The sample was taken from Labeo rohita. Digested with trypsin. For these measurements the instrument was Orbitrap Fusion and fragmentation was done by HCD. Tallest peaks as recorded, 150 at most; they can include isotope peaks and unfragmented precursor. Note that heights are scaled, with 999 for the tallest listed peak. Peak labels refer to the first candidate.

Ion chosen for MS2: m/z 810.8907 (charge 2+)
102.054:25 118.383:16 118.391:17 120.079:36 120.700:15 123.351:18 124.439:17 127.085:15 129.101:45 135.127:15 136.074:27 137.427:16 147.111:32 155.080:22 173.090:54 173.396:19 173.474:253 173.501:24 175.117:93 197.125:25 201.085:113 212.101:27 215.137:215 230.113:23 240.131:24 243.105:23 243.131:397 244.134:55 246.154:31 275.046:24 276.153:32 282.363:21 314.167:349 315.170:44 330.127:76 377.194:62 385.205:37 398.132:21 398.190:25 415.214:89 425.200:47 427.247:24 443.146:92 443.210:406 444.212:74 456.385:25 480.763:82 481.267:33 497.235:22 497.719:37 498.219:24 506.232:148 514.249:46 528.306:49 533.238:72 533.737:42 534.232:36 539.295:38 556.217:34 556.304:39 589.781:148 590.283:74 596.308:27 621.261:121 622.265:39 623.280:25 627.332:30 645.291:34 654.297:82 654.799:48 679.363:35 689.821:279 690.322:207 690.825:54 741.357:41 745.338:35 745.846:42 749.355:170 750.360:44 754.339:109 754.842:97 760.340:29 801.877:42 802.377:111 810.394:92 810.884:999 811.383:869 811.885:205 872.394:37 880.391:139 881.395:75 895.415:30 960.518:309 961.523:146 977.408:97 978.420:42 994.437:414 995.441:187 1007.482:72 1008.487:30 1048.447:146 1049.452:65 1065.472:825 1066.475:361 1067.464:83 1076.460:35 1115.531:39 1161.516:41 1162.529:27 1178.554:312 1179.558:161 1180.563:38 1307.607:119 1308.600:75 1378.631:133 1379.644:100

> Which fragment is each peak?
102.054 imm(E), 173.090 int(EA-CO), 175.117 y1, 201.085 int(EA), 215.137 a2, 243.131 b2, 244.134 b2 13C, 246.154 y2, 314.167 b3, 315.170 b3 13C, 330.127 int(EAE), 377.194 y3, 385.205 int(AEIA), 415.214 a4, 425.200 b4-H2O, 443.210 b4, 444.212 b4 13C, 497.719 y8++, 498.219 y8++ 13C, 506.232 y4, 533.238 y9++, 533.737 y9++ 13C, 589.781 y10++, 590.283 y10++ 13C, 621.261 y5, 622.265 y5 13C, 627.332 b6, 645.291 y11-H2O++, 654.297 y11++, 654.799 y11++ 13C, 689.821 y12++, 690.322 y12++ 13C, 690.825 y12++ 13C2, 745.338 y13-H2O++, 745.846 y13-H2O++ 13C, 749.355 y6, 750.360 y6 13C, 754.339 y13++, 754.842 y13++ 13C, 801.877 parent-H2O++, 802.377 parent-NH3++, 810.884 parent++, 811.383 parent++ 13C, 811.885 parent++ 13C2, 880.391 y7, 881.395 y7 13C, 977.408 y8-NH3, 994.437 y8, 995.441 y8 13C, 1048.447 y9-NH3, 1049.452 y9-NH3 13C, 1065.472 y9, 1066.475 y9 13C, 1115.531 b10, 1161.516 y10-NH3, 1162.529 y10-NH3 13C, 1178.554 y10, 1179.558 y10 13C, 1180.563 y10 13C2, 1307.607 y11, 1308.600 y11 13C, 1378.631 y12, 1379.644 y12 13C

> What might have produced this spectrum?
LEAEIANMKDEMAR (99%)

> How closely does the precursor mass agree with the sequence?
Calculated m/z: 810.8896; error: +1.3 ppm.

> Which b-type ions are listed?
b2, b3, b4, b6 and b10.

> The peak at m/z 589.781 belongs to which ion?
It is y10++ at m/z 589.781: the last 10 residues (IANMKDEMAR), charge 2+.